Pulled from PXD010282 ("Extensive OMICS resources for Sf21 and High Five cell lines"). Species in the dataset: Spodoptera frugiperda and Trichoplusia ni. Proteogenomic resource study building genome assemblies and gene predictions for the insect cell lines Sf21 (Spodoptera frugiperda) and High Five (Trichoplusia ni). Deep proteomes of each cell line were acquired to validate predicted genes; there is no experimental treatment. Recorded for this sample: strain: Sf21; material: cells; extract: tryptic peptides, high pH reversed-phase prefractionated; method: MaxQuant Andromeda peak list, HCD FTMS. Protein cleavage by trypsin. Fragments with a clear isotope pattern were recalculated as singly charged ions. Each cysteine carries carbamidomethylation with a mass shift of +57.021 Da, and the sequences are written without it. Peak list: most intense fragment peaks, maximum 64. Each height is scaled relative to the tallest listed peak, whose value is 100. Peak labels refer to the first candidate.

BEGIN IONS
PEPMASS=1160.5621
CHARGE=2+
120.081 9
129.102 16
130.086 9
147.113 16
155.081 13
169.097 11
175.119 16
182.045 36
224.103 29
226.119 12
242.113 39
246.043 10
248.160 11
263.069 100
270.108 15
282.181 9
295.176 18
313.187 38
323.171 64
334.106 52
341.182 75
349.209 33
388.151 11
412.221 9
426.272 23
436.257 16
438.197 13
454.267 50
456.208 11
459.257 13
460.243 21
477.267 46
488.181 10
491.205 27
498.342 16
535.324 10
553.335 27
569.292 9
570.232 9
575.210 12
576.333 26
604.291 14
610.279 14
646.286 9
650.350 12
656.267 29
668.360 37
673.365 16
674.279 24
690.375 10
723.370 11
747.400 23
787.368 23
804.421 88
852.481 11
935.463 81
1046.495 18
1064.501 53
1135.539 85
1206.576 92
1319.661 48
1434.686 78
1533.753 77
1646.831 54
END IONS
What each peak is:
y1 147.113
y2 248.160
y3 349.209
y4 477.267
y5 576.333
y6 690.375
y7 747.400
y8 804.421
y9 935.463
y10 1064.501
y11 1135.539
y12 1206.576
y13 1319.661
y14 1434.686
y15 1533.753
y16 1646.831
b2 263.069
b3 334.106
b5 488.181
b6 575.210
b7 674.279
b8 787.368
y1-H2O 129.102
y1-NH3 130.086
y4-H2O 459.257
y4-NH3 460.243
y10-H2O 1046.495
b3-CH4SO 270.108
b7-CH4SO 610.279
b7-H2O 656.267
b8-CH4SO 723.370
a7 646.286
internal-PG 155.081
internal-AP 169.097
internal-PGS-H2O 224.103
internal-APG 226.119
internal-PGS 242.113
internal-PGSV 341.182
internal-PGSVI 454.267
internal-PGSVIV 553.335
Likeliest peptide: DM(ox)APGSVIVDLAAEMGGNVQTTK [99%]
Molecular formula: C96H162N26O36S2
Precursor error: +0.4 ppm
Matched intensity: 77%
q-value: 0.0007
Observed mass: 2319.110 Da